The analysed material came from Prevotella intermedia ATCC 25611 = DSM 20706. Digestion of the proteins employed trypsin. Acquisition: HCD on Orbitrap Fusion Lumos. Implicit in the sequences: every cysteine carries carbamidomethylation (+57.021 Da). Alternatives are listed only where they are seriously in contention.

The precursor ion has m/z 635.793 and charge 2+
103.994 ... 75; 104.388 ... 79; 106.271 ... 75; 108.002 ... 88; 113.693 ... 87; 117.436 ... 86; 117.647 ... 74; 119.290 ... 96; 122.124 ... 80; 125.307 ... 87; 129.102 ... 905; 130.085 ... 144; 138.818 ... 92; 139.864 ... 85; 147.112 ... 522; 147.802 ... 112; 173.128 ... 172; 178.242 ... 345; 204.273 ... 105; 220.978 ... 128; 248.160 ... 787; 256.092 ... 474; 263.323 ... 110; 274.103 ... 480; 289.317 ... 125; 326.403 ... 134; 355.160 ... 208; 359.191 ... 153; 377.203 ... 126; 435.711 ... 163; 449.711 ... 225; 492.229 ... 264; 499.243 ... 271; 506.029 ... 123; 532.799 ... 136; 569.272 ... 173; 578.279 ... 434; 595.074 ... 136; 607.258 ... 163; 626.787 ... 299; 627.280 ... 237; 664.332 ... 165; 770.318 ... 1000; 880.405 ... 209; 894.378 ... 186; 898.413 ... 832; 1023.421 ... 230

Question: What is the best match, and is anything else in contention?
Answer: {"DGTVKYDDETK": "99%"}

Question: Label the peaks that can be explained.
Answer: 129.102 y1-H2O, 130.085 y1-NH3, 147.112 y1, 248.160 y2, 256.092 b3-H2O, 274.103 b3, 355.160 b4-H2O, 359.191 y3-H2O, 377.203 y3, 449.711 y7^2+, 492.229 y4, 499.243 y8^2+, 569.272 y10-H2O^2+, 578.279 y10^2+, 607.258 y5, 626.787 prec-H2O^2+, 627.280 prec-NH3^2+, 664.332 b6, 770.318 y6, 880.405 y7-H2O, 894.378 b8, 898.413 y7, 1023.421 b9

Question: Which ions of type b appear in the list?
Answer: b3, b6, b8 and b9.

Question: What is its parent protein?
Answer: Peptidase (CUB97_09605, A0A2M8M370), residues 459 to 469 (not unique: other genes encoding it, 12).